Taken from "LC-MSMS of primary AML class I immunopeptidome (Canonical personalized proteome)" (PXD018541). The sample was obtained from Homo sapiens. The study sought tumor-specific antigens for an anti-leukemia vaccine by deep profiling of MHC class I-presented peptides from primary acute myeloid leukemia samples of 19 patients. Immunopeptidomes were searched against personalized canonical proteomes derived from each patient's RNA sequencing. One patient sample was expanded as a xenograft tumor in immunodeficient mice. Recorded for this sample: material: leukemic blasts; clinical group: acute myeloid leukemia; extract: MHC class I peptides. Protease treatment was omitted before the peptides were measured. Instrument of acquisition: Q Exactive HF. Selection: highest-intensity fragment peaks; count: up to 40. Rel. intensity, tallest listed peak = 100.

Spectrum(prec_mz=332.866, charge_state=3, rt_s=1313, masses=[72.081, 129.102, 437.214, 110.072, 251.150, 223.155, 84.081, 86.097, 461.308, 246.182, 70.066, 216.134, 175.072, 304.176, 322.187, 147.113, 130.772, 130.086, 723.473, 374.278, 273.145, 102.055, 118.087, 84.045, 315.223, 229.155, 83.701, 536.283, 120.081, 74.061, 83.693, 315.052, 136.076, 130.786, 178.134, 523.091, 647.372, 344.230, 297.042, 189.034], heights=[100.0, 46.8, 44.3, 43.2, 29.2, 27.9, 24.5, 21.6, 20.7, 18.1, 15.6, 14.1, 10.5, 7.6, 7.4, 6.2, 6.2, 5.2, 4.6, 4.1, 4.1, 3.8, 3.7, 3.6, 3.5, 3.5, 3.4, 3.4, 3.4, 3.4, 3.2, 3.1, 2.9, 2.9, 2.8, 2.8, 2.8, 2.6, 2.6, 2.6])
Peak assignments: 118.09 y1 +V; 246.18 y2 +K; 374.28 y3 +K; 461.31 y4 +S; 251.15 b2 +HI; 322.19 b3 +A; 437.21 b4 +D; 536.28 b5 +V; 229.16 y2-NH3; 304.18 b3-H2O; 223.16 a2; 216.13 int SK; 344.23 int SKK; 72.08 imm V; 84.08 imm K-NH3; 86.10 imm L/I; 110.07 imm H
Putative IDs:
1. HIADVSKKV | high
Modifications: none
Formula: C44H77N13O13
Calculated mass: 995.5764 Da
Protein: Syntaxin-binding protein 2 (STXBP2, Q15833)
Location: 295-303
Taxon: Homo sapiens
Observed mass: 995.576 Da
Order not shown by the fragments: H1-I2